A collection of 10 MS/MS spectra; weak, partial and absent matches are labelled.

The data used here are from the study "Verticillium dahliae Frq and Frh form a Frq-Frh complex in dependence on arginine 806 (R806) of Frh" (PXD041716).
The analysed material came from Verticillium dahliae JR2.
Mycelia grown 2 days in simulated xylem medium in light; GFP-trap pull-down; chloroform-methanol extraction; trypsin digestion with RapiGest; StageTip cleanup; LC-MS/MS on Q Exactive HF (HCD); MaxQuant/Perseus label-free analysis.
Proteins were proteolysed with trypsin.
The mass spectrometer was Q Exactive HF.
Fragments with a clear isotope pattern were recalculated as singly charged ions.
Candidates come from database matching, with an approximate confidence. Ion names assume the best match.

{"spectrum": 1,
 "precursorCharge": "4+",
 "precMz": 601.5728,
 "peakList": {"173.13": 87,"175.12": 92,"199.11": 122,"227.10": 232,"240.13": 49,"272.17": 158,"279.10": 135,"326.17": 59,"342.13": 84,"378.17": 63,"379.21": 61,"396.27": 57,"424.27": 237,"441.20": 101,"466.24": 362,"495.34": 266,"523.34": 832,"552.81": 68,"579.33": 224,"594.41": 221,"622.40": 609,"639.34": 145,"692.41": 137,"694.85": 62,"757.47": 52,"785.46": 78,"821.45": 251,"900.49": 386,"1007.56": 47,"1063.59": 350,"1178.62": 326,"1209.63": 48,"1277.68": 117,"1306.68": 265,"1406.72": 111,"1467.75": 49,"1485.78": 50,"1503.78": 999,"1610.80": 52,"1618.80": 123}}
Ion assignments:
175.12	y1
199.11	internal PE-CO
227.10	internal PE
279.10	internal YD
326.17	internal PEV
342.13	internal DPE
378.17	internal VYD
379.21	y3
396.27	a4
424.27	b4
441.20	internal DPEV
466.24	y4
495.34	a5
523.34	b5
579.33	y5
594.41	a6
622.40	b6
639.34	y11 2+
692.41	y6
757.47	a7
785.46	b7
821.45	y7
900.49	b8
1063.59	y9
1178.62	y10
1277.68	y11
1406.72	y12
1485.78	y13-H2O
1503.78	y13
1618.80	y14
Assignment: RGPLVVYDPEVDGK[Carbamidomethyl]ELISGFR
Chance of being right: 70%

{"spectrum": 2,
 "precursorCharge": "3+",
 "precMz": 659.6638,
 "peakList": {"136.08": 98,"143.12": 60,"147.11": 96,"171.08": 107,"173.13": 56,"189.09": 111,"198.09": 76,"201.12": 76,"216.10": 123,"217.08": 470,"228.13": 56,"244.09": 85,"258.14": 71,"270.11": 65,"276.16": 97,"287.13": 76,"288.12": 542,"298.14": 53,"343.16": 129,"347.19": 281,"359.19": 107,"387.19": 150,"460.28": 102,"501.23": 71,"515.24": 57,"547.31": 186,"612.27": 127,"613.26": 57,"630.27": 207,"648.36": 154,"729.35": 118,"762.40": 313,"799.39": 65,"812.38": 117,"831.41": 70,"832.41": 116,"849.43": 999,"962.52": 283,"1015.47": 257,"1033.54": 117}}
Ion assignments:
147.11	y1
173.13	internal VT-CO
189.09	a2
198.09	internal TN-H2O
201.12	internal VT
216.10	internal TN
217.08	b2
228.13	internal VQ
244.09	internal QD
258.14	y2-H2O
270.11	b3-H2O
276.16	y2
287.13	internal TNA
288.12	b3
343.16	internal VQD
347.19	y3
359.19	a4
387.19	b4
460.28	y4
515.24	b5
547.31	y5
612.27	b6-H2O
630.27	b6
648.36	y6
729.35	b7
762.40	y7
812.38	b8-H2O
831.41	y8-H2O
832.41	y8-NH3
849.43	y8
962.52	y9
1015.47	b10
1033.54	y10
Assignment: TDAVQDVTNALSNTSIAEK
Chance of being right: 99%

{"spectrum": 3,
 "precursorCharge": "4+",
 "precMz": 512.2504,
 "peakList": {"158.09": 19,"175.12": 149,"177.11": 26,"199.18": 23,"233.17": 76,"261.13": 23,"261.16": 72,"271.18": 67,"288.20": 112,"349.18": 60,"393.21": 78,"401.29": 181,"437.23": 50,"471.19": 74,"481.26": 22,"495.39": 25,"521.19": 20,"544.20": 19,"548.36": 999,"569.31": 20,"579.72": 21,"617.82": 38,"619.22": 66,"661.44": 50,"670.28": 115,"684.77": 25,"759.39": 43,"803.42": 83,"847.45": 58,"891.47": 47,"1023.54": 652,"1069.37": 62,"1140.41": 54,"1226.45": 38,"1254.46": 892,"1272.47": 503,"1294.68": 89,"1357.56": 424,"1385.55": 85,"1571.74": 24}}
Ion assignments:
158.09	y1-NH3
175.12	y1
233.17	internal IF-CO
261.16	internal IF
271.18	y2-NH3
288.20	y2
401.29	y3
548.36	y4
661.44	y5
1069.37	b10-H2O
1140.41	b11-H2O
1254.46	b12-H2O
1272.47	b12
1294.68	y11
1357.56	a13
1385.55	b13
Assignment: ESDSAYVPAEANLIFLIR plus a calcium ion in place of two protons (+37.947 Da), site not determined
Chance of being right: 40%

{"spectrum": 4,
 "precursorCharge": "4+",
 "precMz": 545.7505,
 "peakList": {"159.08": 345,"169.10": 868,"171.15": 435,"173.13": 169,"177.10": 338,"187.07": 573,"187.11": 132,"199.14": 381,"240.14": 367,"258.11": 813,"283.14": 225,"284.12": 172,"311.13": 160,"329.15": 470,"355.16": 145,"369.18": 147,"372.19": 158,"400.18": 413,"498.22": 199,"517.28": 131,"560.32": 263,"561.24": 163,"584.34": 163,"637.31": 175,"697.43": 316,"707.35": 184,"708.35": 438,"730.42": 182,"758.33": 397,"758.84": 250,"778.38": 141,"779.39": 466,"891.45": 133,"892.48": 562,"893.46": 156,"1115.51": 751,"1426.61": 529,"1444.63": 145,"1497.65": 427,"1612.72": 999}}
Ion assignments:
159.08	a2
169.10	y2-H2O
187.07	b2
187.11	y2
240.14	y3-H2O
258.11	b3
311.13	b4-H2O
329.15	b4
369.18	internal PAAE
372.19	a5
400.18	b5
498.22	internal PAAEE
758.33	y15 2+
1115.51	y11
1426.61	y14-H2O
1444.63	y14
1497.65	y15-H2O
1612.72	y16
Assignment: ADAAAPAPAAEEPKAEEPAPAAP plus a calcium ion in place of two protons (+37.947 Da), site not determined
Chance of being right: 40%

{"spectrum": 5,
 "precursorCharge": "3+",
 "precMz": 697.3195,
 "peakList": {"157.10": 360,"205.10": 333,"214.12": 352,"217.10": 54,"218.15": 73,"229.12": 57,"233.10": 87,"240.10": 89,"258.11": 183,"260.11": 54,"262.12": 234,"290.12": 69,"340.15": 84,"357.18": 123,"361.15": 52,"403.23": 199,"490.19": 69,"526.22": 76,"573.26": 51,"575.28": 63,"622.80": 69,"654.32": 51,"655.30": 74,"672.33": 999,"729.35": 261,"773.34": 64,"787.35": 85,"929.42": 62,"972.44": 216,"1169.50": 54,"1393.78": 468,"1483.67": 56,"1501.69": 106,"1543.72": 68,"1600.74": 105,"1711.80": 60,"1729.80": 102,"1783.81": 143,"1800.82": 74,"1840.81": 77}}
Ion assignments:
205.10	a2
218.15	y2
229.12	internal EV
233.10	b2
240.10	internal QE-H2O
258.11	internal QE
260.11	internal MQ
357.18	internal QEV
361.15	b3
403.23	y4
490.19	b4
575.28	y6
622.80	y12 2+
654.32	y7-H2O
655.30	y7-NH3
672.33	y7
787.35	y8
929.42	y17 2+
972.44	y10
1483.67	y14-H2O
1501.69	y14
1600.74	y15
1711.80	y16-H2O
1729.80	y16
1840.81	y17-NH3
Assignment: TMQEVEQSK[Carbamidomethyl]GQDPGDANAK
Chance of being right: 70%

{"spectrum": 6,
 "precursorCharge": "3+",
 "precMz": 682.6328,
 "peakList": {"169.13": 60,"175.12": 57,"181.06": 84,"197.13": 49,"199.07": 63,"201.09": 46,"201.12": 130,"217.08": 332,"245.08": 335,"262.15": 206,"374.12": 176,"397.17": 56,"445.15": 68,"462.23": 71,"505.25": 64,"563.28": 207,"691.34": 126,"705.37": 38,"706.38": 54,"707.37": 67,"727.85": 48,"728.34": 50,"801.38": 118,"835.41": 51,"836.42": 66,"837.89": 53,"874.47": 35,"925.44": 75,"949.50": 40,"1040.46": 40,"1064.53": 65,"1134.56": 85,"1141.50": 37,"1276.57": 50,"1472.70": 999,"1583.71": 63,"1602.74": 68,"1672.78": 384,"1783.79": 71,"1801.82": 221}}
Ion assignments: none made
Assignment: unidentified

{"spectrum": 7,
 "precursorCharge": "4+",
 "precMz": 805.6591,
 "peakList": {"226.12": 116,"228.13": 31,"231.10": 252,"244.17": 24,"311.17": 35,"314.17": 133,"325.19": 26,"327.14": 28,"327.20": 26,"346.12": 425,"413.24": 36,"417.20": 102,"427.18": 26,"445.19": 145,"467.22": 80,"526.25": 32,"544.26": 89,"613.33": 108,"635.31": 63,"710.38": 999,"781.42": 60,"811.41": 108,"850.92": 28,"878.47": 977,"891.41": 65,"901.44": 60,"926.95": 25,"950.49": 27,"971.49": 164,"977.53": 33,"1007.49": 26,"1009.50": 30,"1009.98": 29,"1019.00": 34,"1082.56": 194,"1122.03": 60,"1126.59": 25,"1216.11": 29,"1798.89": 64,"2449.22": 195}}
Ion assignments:
226.12	internal QP
228.13	internal VQ
231.10	b2
244.17	y2
314.17	internal DVV
325.19	internal VQP
327.20	internal VVQ
346.12	b3
413.24	internal DVVV
417.20	a4
427.18	b4-H2O
445.19	b4
467.22	internal PPSNA
526.25	b5-H2O
544.26	b5
613.33	y6
710.38	y7
781.42	y8
878.47	y9
926.95	y18 2+
977.53	y10
1019.00	y20 2+
1216.11	y24-H2O 2+
2449.22	y24
Assignment: TEDVVVQPTTIAIAPIDESPQVPAPPSNAPK with a potassium ion in place of a proton (+37.956 Da) (unlocalised)
Chance of being right: 40%

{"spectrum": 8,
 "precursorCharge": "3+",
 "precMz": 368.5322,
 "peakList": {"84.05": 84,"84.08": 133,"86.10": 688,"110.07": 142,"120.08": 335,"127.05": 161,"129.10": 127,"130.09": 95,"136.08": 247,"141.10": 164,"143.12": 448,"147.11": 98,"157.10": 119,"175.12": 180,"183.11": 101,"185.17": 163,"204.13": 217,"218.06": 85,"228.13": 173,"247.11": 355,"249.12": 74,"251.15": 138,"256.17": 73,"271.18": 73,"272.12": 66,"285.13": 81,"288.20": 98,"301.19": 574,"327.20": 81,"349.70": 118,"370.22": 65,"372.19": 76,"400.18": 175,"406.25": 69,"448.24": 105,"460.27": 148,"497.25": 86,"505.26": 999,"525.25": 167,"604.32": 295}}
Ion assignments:
86.10	imm. L/I
175.12	y1
228.13	internal VGA
256.17	internal VVG
271.18	y2-NH3
272.12	b3
288.20	y2
372.19	a5
400.18	b5
448.24	y3
505.26	y4
604.32	y5
Assignment: GDVGAVVGC[Carbamidomethyl]IR picked at isotope +1
Chance of being right: 90%

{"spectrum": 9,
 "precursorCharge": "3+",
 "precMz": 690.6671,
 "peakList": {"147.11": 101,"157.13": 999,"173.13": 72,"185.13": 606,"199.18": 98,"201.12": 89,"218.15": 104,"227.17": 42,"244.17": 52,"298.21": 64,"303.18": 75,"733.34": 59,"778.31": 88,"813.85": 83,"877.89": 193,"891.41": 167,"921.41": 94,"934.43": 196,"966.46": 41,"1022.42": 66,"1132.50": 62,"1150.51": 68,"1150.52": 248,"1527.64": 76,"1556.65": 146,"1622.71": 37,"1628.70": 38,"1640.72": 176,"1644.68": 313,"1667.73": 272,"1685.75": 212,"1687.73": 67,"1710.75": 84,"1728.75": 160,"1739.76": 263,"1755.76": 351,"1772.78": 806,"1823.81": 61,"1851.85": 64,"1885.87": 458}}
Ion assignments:
147.11	y1
157.13	a2
185.13	b2
199.18	internal LL-CO
201.12	y2-NH3
218.15	y2
227.17	internal LL
298.21	b3
733.34	y13 2+
877.89	y16-H2O 2+
934.43	y17-H2O 2+
1667.73	y15-H2O
1685.75	y15
1739.76	b16
1755.76	y16-NH3
1772.78	y16
1885.87	y17
Assignment: ALLSGYTVDGSFQQYAIAK plus a calcium ion in place of two protons (+37.947 Da), site not determined
Chance of being right: 40%

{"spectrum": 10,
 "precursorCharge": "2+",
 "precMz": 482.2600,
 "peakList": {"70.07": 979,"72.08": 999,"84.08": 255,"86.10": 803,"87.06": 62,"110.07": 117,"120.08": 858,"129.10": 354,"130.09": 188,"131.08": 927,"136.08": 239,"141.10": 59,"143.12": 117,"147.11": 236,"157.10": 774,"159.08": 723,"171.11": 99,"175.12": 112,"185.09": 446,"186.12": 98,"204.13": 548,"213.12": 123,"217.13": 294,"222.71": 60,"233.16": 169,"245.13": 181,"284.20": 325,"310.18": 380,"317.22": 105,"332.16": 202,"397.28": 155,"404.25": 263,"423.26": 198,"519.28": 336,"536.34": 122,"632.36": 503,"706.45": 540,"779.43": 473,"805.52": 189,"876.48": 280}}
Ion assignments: none made
Assignment: not identified